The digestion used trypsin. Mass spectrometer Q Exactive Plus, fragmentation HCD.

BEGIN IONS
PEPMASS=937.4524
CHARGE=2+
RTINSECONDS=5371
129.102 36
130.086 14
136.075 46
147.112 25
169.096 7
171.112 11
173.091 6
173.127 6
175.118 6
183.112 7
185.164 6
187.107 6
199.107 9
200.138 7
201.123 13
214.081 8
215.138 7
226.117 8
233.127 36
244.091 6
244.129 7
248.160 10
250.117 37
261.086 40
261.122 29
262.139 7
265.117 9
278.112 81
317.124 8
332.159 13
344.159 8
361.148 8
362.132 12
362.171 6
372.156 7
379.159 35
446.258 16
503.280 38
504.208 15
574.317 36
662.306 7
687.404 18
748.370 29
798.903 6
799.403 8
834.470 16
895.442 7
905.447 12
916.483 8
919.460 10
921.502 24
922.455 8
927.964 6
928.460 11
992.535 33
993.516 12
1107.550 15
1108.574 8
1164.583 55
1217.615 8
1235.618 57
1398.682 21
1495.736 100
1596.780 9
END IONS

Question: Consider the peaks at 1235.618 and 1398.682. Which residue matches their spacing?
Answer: Between the peaks lies a gap of 163.064, matching tyrosine (Y), for which the residue mass is 163.063.

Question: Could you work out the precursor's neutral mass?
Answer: M = (m/z − 1.00728) × 2 = 1872.890 Da.

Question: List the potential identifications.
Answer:
  NYTPYAGDASFLAGPTTK: 99%

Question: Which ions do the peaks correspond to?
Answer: y15 (1495.736) | b2 (278.112) | y13 (1235.618) | y12 (1164.583) | imm. Y (136.075) | b2-NH3 (261.086) | y5 (503.280) | a2 (250.117) | y6 (574.317) | y1-H2O (129.102) | int(PY-CO) (233.127) | b3 (379.159) | y10 (992.535) | int(PY) (261.122) | y15++ (748.370) | y1 (147.112) | y9 (921.502) | y14 (1398.682) | y7 (687.404) | y8 (834.470) | y4 (446.258) | int(PYAGD) (504.208) | y1-NH3 (130.086) | int(PYA) (332.159) | b3-NH3 (362.132) | int(TP-CO) (171.112) | y2 (248.160) | int(YT) (265.117) | y16 (1596.780) | int(TP) (199.107) | int(AGP) (226.117) | b3-H2O (361.148) | int(YTP-H2O) (344.159) | y13-H2O (1217.615) | int(YTP) (362.171) | int(AGD) (244.091)

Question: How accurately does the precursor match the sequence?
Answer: Computed m/z 937.4520, giving +0.5 ppm error.